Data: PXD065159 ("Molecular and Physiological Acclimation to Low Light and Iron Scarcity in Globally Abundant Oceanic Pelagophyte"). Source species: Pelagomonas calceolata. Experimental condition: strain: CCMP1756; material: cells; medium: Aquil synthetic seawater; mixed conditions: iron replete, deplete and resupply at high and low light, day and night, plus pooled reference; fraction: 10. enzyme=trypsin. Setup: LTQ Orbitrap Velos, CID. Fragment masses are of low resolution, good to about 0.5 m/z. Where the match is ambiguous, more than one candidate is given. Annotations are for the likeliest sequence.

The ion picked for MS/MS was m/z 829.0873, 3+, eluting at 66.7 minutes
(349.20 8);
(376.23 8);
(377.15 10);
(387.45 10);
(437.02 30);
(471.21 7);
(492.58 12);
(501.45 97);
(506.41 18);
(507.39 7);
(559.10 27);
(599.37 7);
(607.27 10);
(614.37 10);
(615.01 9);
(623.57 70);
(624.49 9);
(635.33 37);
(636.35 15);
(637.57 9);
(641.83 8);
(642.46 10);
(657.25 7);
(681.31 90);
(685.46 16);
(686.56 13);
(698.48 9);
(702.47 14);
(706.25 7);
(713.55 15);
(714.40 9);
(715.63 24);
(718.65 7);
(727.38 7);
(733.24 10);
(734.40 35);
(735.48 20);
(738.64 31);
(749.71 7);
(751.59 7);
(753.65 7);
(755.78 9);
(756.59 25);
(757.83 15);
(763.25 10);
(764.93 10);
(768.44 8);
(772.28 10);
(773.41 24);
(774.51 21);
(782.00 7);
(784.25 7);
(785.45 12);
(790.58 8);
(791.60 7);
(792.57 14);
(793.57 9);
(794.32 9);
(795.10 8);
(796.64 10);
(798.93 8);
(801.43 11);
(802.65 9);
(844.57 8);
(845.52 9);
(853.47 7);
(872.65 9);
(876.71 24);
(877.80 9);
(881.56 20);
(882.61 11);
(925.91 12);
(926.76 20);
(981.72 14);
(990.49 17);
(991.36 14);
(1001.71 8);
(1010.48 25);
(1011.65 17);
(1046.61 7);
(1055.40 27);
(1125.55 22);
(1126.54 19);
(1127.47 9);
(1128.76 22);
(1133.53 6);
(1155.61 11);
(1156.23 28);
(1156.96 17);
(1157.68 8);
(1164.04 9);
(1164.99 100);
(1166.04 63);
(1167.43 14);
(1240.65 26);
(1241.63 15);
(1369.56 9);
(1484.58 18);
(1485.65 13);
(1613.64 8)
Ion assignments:
702.47 y4
773.41 y5 +A
387.45 y5²⁺
872.65 y6 +V
437.02 y6²⁺
1001.71 y7 +E
501.45 y7²⁺
559.10 y8²⁺ +D
623.57 y9²⁺ +E
681.31 y10²⁺ +D
738.64 y11²⁺ +D
876.71 y13²⁺ +FE
925.91 y14²⁺ +V
990.49 y15²⁺ +E
377.15 b1 +(+229.16)-F
635.33 b3 +EE
734.40 b4 +V
881.56 b5 +F
1010.48 b6 +E
1125.55 b7 +D
1240.65 b8 +D
1369.56 b9 +E
1484.58 b10 +D
1613.64 b11 +E
1156.23 b16²⁺
349.20 a1
607.27 a3
853.47 a5
685.46 b9²⁺ or y4-NH3
636.35 b3 M+1
735.48 b4 M+1
882.61 b5 M+1
1011.65 b6 M+1
1126.54 b7 M+1
1241.63 b8 M+1
1485.65 b10 M+1
Best candidate: (+229.16)-FEEVFEDDEDEVAGLK(+229.16)R
Match confidence: 99%
Runners-up: -
Modifications: a TMT 6/10/11-plex tag on the N-terminus and a TMT 6/10/11-plex tag on K16 | Formula: C104[13C]8H171N23[15N]2O38 | Theoretical neutral mass: 2484.2426 Da | Bond coverage: 14 of 16 | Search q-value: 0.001 | Protein match: Anoctamin dimerisation domain-containing protein (PECAL_2P31510, A0A8J2SE39) | Position in protein: 865-881 | Taxon: Pelagomonas calceolata | Residues the ladder does not order: G14-K16